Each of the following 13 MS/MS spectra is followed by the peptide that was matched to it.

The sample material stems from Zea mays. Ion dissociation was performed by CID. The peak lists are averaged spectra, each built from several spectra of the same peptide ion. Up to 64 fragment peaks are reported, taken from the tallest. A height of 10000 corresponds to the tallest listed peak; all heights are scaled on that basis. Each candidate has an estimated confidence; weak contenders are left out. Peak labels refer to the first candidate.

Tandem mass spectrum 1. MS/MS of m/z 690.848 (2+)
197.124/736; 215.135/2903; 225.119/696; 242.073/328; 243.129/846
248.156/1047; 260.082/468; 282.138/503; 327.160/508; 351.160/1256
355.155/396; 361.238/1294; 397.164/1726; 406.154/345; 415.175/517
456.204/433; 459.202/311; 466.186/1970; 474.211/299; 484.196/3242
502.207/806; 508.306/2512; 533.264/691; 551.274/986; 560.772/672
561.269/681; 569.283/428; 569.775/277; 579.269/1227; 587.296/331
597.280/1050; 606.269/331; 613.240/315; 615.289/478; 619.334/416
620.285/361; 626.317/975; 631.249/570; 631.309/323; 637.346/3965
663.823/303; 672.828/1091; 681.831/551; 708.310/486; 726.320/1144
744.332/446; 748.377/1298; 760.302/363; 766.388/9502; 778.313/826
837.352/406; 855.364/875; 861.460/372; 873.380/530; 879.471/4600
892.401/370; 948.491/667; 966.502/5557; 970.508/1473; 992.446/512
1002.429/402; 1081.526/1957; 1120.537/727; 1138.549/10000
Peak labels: a2 = 215.135; b2-H2O = 225.119; int. GDS-H2O = 242.073; b2 = 243.129; y2 = 248.156; int. GDS = 260.082; b3-H2O = 282.138; y3 = 361.238; b4-H2O = 397.164; int. EEF = 406.154; b4 = 415.175; int. SLEE = 459.202; a5 = 474.211; b5-H2O = 484.196; b5 = 502.207; y4 = 508.306; y10-H2O^2+ = 560.772; y10-NH3^2+ = 561.269; y10^2+ = 569.775; a6 = 587.296; b6-H2O = 597.280; b6 = 615.289; y5-H2O = 619.334; y11^2+ = 626.317; y5 = 637.346; prec-H2O^2+ = 681.831; b7-H2O = 726.320; b7 = 744.332; y6-H2O = 748.377; y6 = 766.388; b8-H2O = 855.364; y7-H2O = 861.460; b8 = 873.380; y7 = 879.471; y8-H2O = 948.491; y8 = 966.502; b9-H2O = 1002.429; y9 = 1081.526; y10-H2O = 1120.537; y10 = 1138.549
Assignment: EIGDSLEEFLTK (prob. 0.99)
Monoisotopic mass: 1379.6820 Da

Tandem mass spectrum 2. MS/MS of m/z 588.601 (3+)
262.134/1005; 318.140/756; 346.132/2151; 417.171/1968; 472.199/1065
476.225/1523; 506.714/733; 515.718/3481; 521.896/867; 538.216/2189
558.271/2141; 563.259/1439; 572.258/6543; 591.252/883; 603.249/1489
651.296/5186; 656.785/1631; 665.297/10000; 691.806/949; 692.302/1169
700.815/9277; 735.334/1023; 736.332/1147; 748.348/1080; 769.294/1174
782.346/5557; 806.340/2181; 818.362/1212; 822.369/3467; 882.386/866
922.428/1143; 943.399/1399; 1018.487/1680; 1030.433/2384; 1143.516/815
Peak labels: y2 = 262.134; b3-H2O = 346.132; b4-H2O = 417.171; y8^2+ = 472.199; y4 = 476.225; y9-H2O^2+ = 506.714; y9^2+ = 515.718; y13^3+ = 521.896; y10-H2O^2+ = 563.259; y10^2+ = 572.258; y5 = 591.252; b5-H2O = 603.249; y11-NH3^2+ = 656.785; y11^2+ = 665.297; y12-H2O^2+ = 691.806; y6 = 692.302; y12^2+ = 700.815; y13^2+ = 782.346; y7 = 806.340; prec^2+ = 882.386; y8 = 943.399; y9 = 1030.433; y10 = 1143.516
Assignment: EAYAWLSHNTDVDDK (prob. 0.99)
Monoisotopic mass: 1762.7798 Da

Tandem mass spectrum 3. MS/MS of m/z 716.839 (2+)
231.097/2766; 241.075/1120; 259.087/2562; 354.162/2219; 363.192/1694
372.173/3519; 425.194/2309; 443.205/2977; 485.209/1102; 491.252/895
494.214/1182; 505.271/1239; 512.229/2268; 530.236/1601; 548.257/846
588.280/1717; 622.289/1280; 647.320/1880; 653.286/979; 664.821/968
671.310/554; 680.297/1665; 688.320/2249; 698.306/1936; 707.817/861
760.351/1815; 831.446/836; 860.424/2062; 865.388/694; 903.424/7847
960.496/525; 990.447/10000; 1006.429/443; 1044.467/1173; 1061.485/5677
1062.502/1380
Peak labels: a2 = 231.097; b2-H2O = 241.075; b2 = 259.087; b3-H2O = 354.162; y3 = 363.192; b3 = 372.173; b4-H2O = 425.194; b4 = 443.205; y4 = 491.252; b5-H2O = 512.229; b5 = 530.236; b6-H2O = 698.306; prec-H2O^2+ = 707.817; y7 = 903.424; y8 = 990.447; y9-NH3 = 1044.467; y9 = 1061.485; y9 M+1 = 1062.502
Assignment: EELASWPEQSTR (prob. 0.99)
Monoisotopic mass: 1431.6630 Da

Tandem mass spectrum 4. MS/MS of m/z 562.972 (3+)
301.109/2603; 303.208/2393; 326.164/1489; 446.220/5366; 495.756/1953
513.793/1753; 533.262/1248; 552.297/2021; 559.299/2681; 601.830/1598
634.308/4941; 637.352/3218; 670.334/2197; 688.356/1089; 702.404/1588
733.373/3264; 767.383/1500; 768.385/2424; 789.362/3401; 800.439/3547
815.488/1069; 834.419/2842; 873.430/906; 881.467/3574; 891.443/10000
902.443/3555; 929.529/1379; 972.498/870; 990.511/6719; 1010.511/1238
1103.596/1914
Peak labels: b3 = 301.109; y2 = 303.208; y8^2+ = 446.220; y9^2+ = 495.756; y4 = 533.262; y10^2+ = 552.297; y11^2+ = 601.830; y5 = 634.308; y12^2+ = 637.352; y6 = 733.373; y7 = 834.419; y8-H2O = 873.430; y8 = 891.443; y9-H2O = 972.498; y9 = 990.511; y10 = 1103.596
Assignment: GDQIAVIVGTVTDDKR (prob. 0.99)
Monoisotopic mass: 1685.8948 Da

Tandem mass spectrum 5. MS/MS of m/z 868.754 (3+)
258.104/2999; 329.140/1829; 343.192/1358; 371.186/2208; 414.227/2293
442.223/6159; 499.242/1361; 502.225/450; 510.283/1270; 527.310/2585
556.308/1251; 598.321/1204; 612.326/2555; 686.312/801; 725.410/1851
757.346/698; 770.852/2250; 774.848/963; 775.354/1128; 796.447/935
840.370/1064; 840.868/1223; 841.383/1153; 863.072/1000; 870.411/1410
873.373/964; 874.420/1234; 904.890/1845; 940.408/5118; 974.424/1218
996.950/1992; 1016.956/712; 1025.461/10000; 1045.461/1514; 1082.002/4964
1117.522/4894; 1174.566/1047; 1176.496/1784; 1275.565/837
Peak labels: b3 = 258.104; a4 = 343.192; b4 = 371.186; a5 = 414.227; b5 = 442.223; y6 = 598.321; b7 = 612.326; b8 = 725.410; y15^2+ = 774.848; y15^2+ M+1 = 775.354; b9 = 796.447; y16^2+ = 840.370; y16^2+ M+1 = 840.868; y16^2+ M+2 = 841.383; prec-NH3^3+ = 863.072; y8 = 873.373; y17^2+ = 904.890; y18^2+ = 940.408; y9 = 974.424; y19^2+ = 996.950; y20-NH3^2+ = 1016.956; y20^2+ = 1025.461; y10 = 1045.461; y21^2+ = 1082.002; y22^2+ = 1117.522; y11 = 1176.496; y12 = 1275.565
Assignment: GEAIAIGIAEMTTAVMATC(cam)DHGAVSK (prob. 0.99)
Monoisotopic mass: 2603.2393 Da

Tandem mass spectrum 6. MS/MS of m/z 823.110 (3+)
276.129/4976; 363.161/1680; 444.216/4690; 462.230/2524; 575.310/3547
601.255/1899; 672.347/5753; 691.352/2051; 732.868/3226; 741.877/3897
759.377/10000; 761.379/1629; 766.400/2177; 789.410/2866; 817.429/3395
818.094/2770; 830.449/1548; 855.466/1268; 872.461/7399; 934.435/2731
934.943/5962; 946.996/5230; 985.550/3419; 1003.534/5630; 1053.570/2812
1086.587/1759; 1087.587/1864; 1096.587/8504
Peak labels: b2 = 276.129; b3 = 363.161; b4-H2O = 444.216; b4 = 462.230; b5 = 575.310; y6 = 672.347; b12^2+ = 691.352; b13-H2O^2+ = 732.868; b13^2+ = 741.877; y7 = 759.377; b14-H2O^2+ = 789.410; prec-NH3^3+ = 817.429; y8 = 872.461; b17^2+ = 946.996; y9 = 985.550; y18^2+ = 1003.534; y10 = 1086.587; y10 M+1 = 1087.587
Assignment: FQSVISFKPTM(ox)VTILSPEVAEK (prob. 0.99)
Monoisotopic mass: 2466.3080 Da

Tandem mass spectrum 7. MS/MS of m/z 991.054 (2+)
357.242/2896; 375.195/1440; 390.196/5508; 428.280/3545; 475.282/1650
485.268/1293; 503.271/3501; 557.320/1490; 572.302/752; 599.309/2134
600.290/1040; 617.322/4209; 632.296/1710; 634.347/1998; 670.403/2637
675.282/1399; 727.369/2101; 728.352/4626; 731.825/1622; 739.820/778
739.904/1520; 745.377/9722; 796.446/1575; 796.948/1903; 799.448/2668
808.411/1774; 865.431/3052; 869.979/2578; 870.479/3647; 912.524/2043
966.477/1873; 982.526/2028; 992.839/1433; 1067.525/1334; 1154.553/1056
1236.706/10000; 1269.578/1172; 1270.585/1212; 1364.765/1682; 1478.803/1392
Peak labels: y3 = 357.242; int. FLN = 375.195; b3 = 390.196; y4 = 428.280; a4 = 475.282; b4-H2O = 485.268; b4 = 503.271; y5 = 557.320; b5-H2O = 599.309; b5-NH3 = 600.290; b5 = 617.322; y6 = 670.403; b6-H2O = 727.369; b6-NH3 = 728.352; y13^2+ = 739.904; b6 = 745.377; y14^2+ = 796.446; y14^2+ M+1 = 796.948; y7 = 799.448; y15^2+ = 869.979; y15^2+ M+1 = 870.479; y8 = 912.524; prec-NH3^2+ = 982.526; y11 = 1236.706; y12 = 1364.765; y13 = 1478.803
Assignment: EIFLNQPNLLELEAPIK (prob. 0.99)
Monoisotopic mass: 1980.0932 Da

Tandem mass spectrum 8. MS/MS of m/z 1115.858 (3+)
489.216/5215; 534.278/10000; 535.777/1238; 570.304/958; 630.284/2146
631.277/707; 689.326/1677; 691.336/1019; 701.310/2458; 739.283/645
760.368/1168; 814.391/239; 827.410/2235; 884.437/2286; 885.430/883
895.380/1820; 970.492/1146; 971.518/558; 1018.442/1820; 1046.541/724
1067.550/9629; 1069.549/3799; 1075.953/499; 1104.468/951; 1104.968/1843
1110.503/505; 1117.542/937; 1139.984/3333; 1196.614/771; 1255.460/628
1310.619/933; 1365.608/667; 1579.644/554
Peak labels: y4 = 489.216; y10^2+ = 534.278; y6 = 689.326; y7 = 760.368; y16^2+ = 827.410; y17^2+ = 884.437; y9 = 970.492; y10 = 1067.550; b11 = 1255.460; y13 = 1310.619
Assignment: FMC(cam)PTTTGEDDPLINPFVDGAPPLASLPC(cam)GR (prob. 0.90)
Monoisotopic mass: 3344.5516 Da

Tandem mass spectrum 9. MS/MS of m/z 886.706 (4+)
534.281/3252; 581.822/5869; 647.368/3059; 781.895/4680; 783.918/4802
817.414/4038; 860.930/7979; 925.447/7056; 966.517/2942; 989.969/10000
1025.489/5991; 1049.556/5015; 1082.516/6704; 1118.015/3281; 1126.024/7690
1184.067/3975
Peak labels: y13^2+ = 781.895; y14^2+ = 817.414; y15^2+ = 860.930; y16^2+ = 925.447; b10 = 966.517; y17^2+ = 989.969; y18^2+ = 1025.489; b11-H2O = 1049.556; y19^2+ = 1082.516; y20^2+ = 1126.024
Assignment: EAVGPAQLTVTLLSNAEESADNVVVDIERPHNR (prob. 0.90)
Monoisotopic mass: 3542.7965 Da

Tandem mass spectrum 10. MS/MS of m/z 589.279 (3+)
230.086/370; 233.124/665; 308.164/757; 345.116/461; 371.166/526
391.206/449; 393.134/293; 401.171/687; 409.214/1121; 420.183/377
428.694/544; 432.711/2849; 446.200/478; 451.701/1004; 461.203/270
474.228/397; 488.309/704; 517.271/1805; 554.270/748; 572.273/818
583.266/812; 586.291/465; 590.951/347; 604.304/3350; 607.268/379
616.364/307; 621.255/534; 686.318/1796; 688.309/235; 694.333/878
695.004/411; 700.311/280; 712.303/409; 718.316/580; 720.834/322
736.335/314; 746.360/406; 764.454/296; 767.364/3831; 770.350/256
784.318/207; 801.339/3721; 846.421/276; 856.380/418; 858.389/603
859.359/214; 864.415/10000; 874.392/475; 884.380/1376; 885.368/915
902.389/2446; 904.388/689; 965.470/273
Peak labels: b3 = 308.164; int. SPC(cam) = 345.116; int. PC(cam)L = 371.166; b4-H2O = 391.206; int. YND = 393.134; b7^2+ = 401.171; b4 = 409.214; y7^2+ = 432.711; b8^2+ = 451.701; y8-H2O^2+ = 474.228; y4 = 517.271; b5-H2O = 554.270; b5 = 572.273; prec-H2O^3+ = 583.266; y5-H2O = 586.291; y5 = 604.304; b6 = 686.318; int. PYSPC(cam)L = 718.316; y6 = 767.364; b7-NH3 = 784.318; b7 = 801.339; y7 = 864.415; a8 = 874.392; b8-H2O = 884.380; b8-NH3 = 885.368; b8 = 902.389; y8 = 965.470
Assignment: GHITYNDTPYSPC(cam)LK (prob. 0.99)
Monoisotopic mass: 1764.8141 Da

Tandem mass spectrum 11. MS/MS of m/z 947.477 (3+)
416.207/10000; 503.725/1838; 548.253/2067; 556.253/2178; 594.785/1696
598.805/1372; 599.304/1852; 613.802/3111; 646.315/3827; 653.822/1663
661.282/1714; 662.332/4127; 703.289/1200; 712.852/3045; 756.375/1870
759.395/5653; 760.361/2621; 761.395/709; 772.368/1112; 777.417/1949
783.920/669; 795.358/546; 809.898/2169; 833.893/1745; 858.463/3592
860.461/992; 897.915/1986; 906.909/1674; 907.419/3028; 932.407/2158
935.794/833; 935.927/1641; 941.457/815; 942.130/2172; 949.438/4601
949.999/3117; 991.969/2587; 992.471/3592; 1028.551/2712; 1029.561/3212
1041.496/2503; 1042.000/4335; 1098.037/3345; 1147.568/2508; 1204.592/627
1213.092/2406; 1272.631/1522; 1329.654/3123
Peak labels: y4 = 416.207; b10^2+ = 556.253; y6 = 646.315; b12-NH3^2+ = 653.822; b12^2+ = 662.332; b13^2+ = 712.852; b14^2+ = 756.375; y7 = 759.395; b7 = 777.417; y8 = 858.463; b17-H2O^2+ = 897.915; b17^2+ = 906.909; b17^2+ M+1 = 907.419; prec-H2O^3+ = 941.457; b19^2+ = 991.969; b19^2+ M+1 = 992.471; y10 = 1028.551; y10 M+1 = 1029.561; b20^2+ = 1041.496; b20^2+ M+1 = 1042.000; b21^2+ = 1098.037; b22^2+ = 1147.568; b23-NH3^2+ = 1204.592; b23^2+ = 1213.092; y12 = 1272.631; y13 = 1329.654
Assignment: ESKPVHVSC(cam)SIVTSGDEGLVIVMPDGK (prob. 0.90)
Monoisotopic mass: 2839.4096 Da

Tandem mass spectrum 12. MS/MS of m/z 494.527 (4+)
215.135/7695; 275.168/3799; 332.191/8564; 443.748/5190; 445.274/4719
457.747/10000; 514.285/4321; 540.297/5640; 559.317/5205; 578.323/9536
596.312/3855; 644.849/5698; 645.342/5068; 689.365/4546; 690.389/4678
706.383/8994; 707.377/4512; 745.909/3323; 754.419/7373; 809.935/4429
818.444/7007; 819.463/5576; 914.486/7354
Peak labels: a2 = 215.135; y3 = 275.168; y4 = 332.191; y5 = 445.274; y6 = 559.317; y16^3+ = 578.323; b5 = 596.312; y7-NH3 = 689.365; y13^2+ = 690.389; y7 = 706.383; y7 M+1 = 707.377; y14-NH3^2+ = 745.909; y14^2+ = 754.419; y15-NH3^2+ = 809.935; y15^2+ = 818.444; y8 = 819.463
Assignment: ELPQQLRPGHIFNIGAGK (prob. 0.99)
Monoisotopic mass: 1974.0799 Da

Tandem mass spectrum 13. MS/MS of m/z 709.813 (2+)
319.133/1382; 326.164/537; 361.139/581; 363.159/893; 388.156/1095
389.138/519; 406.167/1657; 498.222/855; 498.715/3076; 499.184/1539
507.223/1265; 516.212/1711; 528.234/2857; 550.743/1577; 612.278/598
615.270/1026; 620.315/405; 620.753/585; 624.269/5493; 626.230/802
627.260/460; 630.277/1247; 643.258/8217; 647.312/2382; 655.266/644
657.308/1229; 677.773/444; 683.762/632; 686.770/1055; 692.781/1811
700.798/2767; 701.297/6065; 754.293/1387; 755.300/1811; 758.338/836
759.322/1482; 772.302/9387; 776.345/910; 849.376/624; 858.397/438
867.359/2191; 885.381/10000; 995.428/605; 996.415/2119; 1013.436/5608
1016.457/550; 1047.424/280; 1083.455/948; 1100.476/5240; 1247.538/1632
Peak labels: b3 = 319.133; int. FSQ = 363.159; b4-H2O = 388.156; b4-NH3 = 389.138; b4 = 406.167; y8-H2O^2+ = 498.222; y8-NH3^2+ = 498.715; y8^2+ = 507.223; b5-H2O = 516.212; y4 = 528.234; y9^2+ = 550.743; y10-H2O^2+ = 615.270; y10^2+ = 624.269; y5-NH3 = 626.230; b6-NH3 = 630.277; y5 = 643.258; b6 = 647.312; prec-H2O^2+ = 700.798; prec-NH3^2+ = 701.297; y6-H2O = 754.293; b7-H2O = 758.338; b7-NH3 = 759.322; y6 = 772.302; b7 = 776.345; y7-H2O = 867.359; y7 = 885.381; y8-H2O = 995.428; y8-NH3 = 996.415; y8 = 1013.436; y9-NH3 = 1083.455; y9 = 1100.476; y10 = 1247.538
Assignment: GNFSQLEN(deam)DHEK (prob. 0.99)
Monoisotopic mass: 1417.6110 Da